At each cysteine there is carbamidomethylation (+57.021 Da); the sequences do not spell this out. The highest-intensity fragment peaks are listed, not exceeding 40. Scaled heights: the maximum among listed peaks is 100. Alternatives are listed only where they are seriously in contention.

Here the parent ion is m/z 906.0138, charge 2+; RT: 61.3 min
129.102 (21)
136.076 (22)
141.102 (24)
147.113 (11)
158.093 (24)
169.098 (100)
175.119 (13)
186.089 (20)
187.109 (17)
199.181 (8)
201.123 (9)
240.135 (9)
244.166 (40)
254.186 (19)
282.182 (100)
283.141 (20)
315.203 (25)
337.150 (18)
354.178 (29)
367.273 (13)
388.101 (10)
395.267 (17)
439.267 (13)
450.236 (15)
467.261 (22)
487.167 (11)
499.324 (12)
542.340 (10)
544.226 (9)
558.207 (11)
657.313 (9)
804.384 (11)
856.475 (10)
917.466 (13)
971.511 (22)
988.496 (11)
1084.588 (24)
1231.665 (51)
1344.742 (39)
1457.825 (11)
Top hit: NAPAIIFIDEIDAIAPK
Certainty: near certain
Chemical formula: C84H135N19O25; Calculated mass: 1809.9877 Da; Precursor mass error: +14.0 ppm; Matched intensity: 75%; Backbone bonds with an ion: 11 of 16; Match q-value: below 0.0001; Protein match: vesicle-fusing ATPase (HERILL_LOCUS1428, A0A7R8UCG2); Location: 294-310; Precursor neutral mass: 1810.013 Da; Order not fixed by the main ion series: N1-A2, F7-I8, E10-D12, A13-I14
Interpreted peaks:
* 129.102 = y1-H2O+
* 141.102 = internal-AP-CO
* 147.113 = y1+
* 158.093 = a2+
* 169.098 = internal-AP
* 186.089 = b2+
* 240.135 = internal-APA
* 244.166 = y2+
* 282.182 = internal-PAI
* 283.141 = b3+
* 315.203 = y3+
* 337.150 = b4-NH3+
* 354.178 = b4+
* 395.267 = internal-PAII
* 439.267 = a5+
* 450.236 = b5-NH3+
* 467.261 = b5+
* 499.324 = y5+
* 856.475 = y8+
* 971.511 = y9+
* 1231.665 = y11+
* 1344.742 = y12+
* 1457.825 = y13+

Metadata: The sample: material: dried whole insect powder. Peptides were produced with trypsin as the protease. MS/MS acquired on Q Exactive HF.